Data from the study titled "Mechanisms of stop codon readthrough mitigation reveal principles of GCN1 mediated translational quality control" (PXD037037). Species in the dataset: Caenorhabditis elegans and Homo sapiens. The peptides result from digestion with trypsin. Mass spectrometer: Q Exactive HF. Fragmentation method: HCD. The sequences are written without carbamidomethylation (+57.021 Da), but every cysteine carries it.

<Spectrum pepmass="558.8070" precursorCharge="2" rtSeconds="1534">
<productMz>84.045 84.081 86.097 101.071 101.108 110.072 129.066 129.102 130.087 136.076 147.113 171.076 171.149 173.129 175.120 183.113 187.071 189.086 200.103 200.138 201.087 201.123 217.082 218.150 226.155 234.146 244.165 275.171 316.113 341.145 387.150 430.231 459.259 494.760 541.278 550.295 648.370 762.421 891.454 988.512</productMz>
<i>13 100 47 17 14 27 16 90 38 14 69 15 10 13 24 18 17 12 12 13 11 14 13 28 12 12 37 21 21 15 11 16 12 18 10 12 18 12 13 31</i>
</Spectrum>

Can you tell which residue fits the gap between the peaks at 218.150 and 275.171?
Taking the difference yields 57.021, in agreement with glycine (G), residue mass 57.021.

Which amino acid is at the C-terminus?
K, lysine.

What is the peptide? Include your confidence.
KPENPYIGAK, probability 99%

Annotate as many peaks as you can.
84.045 is Imm-E-H2O | 84.081 is Imm-K-NH3 | 86.097 is Imm-L/I | 101.108 is a1 | 129.102 is y1-H2O | 130.087 is y1-NH3 | 136.076 is Imm-Y | 147.113 is y1 | 200.138 is y2-H2O | 201.123 is y2-NH3 | 218.150 is y2 | 226.155 is b2 | 275.171 is y3 | 341.145 is internal-PEN | 494.760 is y9 2+ | 550.295 is precursor-NH3 2+ | 648.370 is y6 | 762.421 is y7 | 891.454 is y8 | 988.512 is y9